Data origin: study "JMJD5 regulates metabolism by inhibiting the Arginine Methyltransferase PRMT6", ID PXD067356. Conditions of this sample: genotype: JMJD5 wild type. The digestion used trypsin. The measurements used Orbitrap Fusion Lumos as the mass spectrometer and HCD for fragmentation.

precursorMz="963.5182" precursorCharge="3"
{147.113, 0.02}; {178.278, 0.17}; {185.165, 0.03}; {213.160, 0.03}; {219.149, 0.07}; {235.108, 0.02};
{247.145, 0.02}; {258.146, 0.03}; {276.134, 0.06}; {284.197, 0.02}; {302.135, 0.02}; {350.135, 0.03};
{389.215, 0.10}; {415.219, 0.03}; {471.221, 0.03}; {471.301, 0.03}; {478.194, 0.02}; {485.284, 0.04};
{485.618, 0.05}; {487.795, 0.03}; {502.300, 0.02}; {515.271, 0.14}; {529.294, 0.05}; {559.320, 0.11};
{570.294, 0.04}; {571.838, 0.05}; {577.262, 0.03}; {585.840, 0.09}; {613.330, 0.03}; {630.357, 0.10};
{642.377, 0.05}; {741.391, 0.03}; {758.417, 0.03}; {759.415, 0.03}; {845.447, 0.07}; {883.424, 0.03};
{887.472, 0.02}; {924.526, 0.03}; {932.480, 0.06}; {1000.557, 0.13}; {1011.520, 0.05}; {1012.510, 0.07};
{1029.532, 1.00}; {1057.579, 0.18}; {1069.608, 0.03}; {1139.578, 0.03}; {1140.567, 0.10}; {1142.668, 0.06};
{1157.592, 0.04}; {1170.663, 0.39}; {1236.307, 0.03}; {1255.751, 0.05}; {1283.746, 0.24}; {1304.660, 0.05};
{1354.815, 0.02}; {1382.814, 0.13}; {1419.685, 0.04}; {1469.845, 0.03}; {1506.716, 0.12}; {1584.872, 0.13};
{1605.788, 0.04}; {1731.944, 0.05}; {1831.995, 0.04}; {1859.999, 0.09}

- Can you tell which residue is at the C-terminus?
  That is lysine (K).

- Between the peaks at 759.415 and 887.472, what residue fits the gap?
  A gap of 128.057 fits glutamine (Q), residue mass 128.059.

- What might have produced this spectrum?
  1. FVENIRQLGIIVSDFQPSSQAGLNQK - 99%

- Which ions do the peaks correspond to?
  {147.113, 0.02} y1; {178.278, 0.17} unassigned; {185.165, 0.03} internal IV-28; {213.160, 0.03} internal IV; {219.149, 0.07} a2; {235.108, 0.02} unassigned;
{247.145, 0.02} b2; {258.146, 0.03} y2-17; {276.134, 0.06} internal FQ; {284.197, 0.02} internal LGI; {302.135, 0.02} internal VSD; {350.135, 0.03} internal SDF;
{389.215, 0.10} y3; {415.219, 0.03} internal IVSD; {471.221, 0.03} internal PSSQA; {471.301, 0.03} unassigned; {478.194, 0.02} internal SDFQ; {485.284, 0.04} unassigned;
{485.618, 0.05} unassigned; {487.795, 0.03} unassigned; {502.300, 0.02} y4; {515.271, 0.14} y10^2+; {529.294, 0.05} b9^2+; {559.320, 0.11} y5;
{570.294, 0.04} y11-18^2+; {571.838, 0.05} unassigned; {577.262, 0.03} unassigned; {585.840, 0.09} b10^2+; {613.330, 0.03} y6-17; {630.357, 0.10} y6;
{642.377, 0.05} b11^2+; {741.391, 0.03} unassigned; {758.417, 0.03} y7; {759.415, 0.03} b6; {845.447, 0.07} y8; {883.424, 0.03} unassigned;
{887.472, 0.02} b7; {924.526, 0.03} unassigned; {932.480, 0.06} y9; {1000.557, 0.13} b8; {1011.520, 0.05} y10-18; {1012.510, 0.07} y10-17;
{1029.532, 1.00} y10; {1057.579, 0.18} b9; {1069.608, 0.03} unassigned; {1139.578, 0.03} y11-18; {1140.567, 0.10} y11-17; {1142.668, 0.06} a10;
{1157.592, 0.04} y11; {1170.663, 0.39} b10; {1236.307, 0.03} unassigned; {1255.751, 0.05} a11; {1283.746, 0.24} b11; {1304.660, 0.05} y12;
{1354.815, 0.02} a12; {1382.814, 0.13} b12; {1419.685, 0.04} y13; {1469.845, 0.03} b13; {1506.716, 0.12} y14; {1584.872, 0.13} b14;
{1605.788, 0.04} y15; {1731.944, 0.05} b15; {1831.995, 0.04} a16; {1859.999, 0.09} b16

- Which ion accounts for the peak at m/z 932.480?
  The ion observed at m/z 932.480 is y9. It represents the last 9 residues (SSQAGLNQK), charge 1+.

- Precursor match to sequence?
  The m/z calculates to 963.5137, so the error is +4.7 ppm.

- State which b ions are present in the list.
  b2, b6, b7, b8, b9, b10, b11, b12, b13, b14, b15 and b16.